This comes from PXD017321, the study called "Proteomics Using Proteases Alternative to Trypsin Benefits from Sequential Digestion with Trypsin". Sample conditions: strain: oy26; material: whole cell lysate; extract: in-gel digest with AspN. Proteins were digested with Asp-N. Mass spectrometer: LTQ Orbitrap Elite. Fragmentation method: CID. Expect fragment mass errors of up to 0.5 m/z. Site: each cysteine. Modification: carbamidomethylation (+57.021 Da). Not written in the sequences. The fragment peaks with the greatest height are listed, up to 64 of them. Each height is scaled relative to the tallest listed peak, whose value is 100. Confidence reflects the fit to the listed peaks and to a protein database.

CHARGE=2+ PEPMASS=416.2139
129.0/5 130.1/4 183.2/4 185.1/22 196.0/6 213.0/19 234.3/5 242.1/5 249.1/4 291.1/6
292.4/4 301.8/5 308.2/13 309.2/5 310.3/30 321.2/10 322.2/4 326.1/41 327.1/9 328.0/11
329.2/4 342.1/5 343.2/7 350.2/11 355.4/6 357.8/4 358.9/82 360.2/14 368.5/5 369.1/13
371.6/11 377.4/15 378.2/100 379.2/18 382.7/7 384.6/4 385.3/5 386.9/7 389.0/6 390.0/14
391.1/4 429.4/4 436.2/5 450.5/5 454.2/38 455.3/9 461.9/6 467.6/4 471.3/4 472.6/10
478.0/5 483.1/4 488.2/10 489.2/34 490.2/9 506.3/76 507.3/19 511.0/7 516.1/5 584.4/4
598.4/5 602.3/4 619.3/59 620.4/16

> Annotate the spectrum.
234.3,y2
321.2,y3
378.2,y4
506.3,y5
619.3,y6
310.3,y6²⁺
358.9,y7²⁺
213.0,b2
326.1,b3
454.2,b4
598.4,b6
488.2,y5-H2O
489.2,y5-NH3
602.3,y6-NH3
308.2,b3-H2O
436.2,b4-H2O
185.1,a2
379.2,y4 iso1
455.3,b4 iso1
490.2,y5-NH3 iso1
507.3,y5 iso1
620.4,y6 iso1

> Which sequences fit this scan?
1. DPLQGSSK, probability 0.99